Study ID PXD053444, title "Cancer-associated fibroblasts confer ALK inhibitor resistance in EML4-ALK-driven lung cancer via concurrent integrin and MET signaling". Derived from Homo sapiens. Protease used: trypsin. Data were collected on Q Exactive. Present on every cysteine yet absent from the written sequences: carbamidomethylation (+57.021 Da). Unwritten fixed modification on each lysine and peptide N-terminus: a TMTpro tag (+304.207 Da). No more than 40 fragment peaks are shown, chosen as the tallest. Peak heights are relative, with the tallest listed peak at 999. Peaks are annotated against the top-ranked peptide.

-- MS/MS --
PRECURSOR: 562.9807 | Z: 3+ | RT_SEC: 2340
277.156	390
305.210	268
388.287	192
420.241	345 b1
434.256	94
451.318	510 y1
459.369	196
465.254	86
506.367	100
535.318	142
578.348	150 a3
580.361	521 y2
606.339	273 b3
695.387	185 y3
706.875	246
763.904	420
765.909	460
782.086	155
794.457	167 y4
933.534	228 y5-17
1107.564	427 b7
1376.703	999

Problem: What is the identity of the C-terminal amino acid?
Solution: Lysine [K].

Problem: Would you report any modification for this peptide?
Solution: Negative.

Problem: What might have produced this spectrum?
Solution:
  DSVMRVDEK, 0.99

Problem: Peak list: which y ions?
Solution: y1, y2, y3 and y4.

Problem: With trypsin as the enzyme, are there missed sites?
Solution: n = 1; after R5.